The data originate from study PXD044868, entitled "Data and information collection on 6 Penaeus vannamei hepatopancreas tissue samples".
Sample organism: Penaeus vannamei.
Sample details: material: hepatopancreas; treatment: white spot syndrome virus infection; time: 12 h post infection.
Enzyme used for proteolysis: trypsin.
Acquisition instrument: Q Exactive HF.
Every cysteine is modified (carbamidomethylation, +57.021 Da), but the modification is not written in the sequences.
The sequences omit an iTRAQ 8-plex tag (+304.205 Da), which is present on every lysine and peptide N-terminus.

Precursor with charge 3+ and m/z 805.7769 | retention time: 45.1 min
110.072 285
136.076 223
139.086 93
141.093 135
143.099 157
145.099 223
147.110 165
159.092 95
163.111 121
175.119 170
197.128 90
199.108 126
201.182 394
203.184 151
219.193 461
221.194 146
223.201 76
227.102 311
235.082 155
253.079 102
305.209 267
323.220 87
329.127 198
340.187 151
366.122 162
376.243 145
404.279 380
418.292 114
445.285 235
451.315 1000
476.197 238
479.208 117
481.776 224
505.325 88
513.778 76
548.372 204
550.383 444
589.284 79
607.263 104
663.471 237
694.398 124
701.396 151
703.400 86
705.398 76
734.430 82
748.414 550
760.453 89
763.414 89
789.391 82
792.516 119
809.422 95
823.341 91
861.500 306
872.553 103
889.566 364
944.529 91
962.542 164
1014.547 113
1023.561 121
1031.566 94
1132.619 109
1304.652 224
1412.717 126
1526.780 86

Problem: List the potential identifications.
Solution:
1. VTGGEITSTFDNPELVK, 99%

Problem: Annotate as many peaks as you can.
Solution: 340.187 int(PEL), 404.279 b1, 445.285 y5^2, 451.315 y1, 505.325 b2, 550.383 y2, 663.471 y3, 748.414 b5, 792.516 y4, 861.500 b6, 872.553 y5-17, 889.566 y5, 944.529 b7-18, 962.542 b7, 1031.566 b8-18, 1132.619 b9-18, 1412.717 b11, 1526.780 b12

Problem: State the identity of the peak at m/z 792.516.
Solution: The ion at m/z 792.516 is y4, corresponding to the last 4 residues (ELVK), charge 1+.